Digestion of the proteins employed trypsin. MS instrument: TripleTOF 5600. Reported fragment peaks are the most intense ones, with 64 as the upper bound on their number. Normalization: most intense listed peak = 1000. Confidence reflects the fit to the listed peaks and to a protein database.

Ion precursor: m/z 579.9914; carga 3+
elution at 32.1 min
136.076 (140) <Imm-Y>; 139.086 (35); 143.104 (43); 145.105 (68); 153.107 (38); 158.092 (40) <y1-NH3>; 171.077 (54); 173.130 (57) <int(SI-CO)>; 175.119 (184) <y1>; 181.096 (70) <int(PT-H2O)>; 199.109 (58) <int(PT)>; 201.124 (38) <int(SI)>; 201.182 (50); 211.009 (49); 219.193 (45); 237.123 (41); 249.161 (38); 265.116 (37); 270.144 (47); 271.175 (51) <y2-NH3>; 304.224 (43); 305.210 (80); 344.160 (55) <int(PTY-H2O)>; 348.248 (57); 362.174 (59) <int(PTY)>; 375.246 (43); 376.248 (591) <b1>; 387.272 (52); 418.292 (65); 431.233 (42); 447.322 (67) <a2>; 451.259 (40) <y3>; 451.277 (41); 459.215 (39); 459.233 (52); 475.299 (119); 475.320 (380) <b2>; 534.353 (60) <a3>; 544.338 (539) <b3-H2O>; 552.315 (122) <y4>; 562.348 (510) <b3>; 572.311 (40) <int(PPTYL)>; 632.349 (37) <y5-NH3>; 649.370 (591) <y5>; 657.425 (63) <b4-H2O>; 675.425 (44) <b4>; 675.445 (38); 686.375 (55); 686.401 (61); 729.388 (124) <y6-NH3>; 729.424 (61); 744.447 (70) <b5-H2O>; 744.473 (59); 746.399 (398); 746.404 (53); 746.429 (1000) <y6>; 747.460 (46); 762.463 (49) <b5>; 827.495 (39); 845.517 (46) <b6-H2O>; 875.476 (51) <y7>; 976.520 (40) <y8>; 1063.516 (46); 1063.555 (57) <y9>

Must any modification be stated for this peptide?
Reportable modification: yes; an iTRAQ 8-plex tag on the N-terminus.

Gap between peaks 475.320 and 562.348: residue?
Delta = 87.028; match: serine (S) (residue mass 87.032).

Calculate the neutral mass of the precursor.
Computed: 1736.952 Da. Method: (m/z − 1.00728) × 3.

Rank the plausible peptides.
(+304.21)-AVSISTEPPTYLR - high, 99%

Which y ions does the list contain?
y1, y3, y4, y5, y6, y7, y8 and y9.

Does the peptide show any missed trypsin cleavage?
Zero.

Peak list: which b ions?
b1, b2, b3, b4 and b5.

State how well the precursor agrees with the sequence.
Computed m/z 579.9945, giving -5.3 ppm error.